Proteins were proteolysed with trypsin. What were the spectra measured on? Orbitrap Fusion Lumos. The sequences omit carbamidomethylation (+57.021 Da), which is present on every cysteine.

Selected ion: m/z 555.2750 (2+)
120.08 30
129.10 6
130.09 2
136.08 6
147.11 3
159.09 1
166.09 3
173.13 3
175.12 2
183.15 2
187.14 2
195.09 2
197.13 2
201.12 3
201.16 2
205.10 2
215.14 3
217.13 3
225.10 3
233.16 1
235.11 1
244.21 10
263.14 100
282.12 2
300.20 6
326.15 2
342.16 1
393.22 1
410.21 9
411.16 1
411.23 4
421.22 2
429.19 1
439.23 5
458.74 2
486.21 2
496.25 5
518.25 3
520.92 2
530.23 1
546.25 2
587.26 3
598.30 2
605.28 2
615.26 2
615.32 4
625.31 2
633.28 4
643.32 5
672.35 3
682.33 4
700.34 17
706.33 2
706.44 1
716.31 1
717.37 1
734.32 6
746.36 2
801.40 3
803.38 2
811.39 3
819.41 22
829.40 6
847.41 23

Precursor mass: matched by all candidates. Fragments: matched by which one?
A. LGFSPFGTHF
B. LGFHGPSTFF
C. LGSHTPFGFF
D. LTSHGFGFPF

Answer: D (LTSHGFGFPF). b and y ions matched in the spectrum: 1 for A, 2 for B, 2 for C and 9 for D.

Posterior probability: 99%
Fragment ions:
120.08 Imm-F
166.09 y1
187.14 a2
195.09 internal HG
197.13 b2-18
205.10 internal GF
215.14 b2
225.10 internal SH
263.14 y2
282.12 internal SHG
326.15 internal TSH
342.16 internal HGF
410.21 y3
411.23 a4
421.22 b4-18
429.19 internal SHGF
439.23 b4
496.25 b5
615.32 a6
625.31 b6-18
643.32 b6
672.35 a7
682.33 b7-18
700.34 b7
819.41 a8
829.40 b8-18
847.41 b8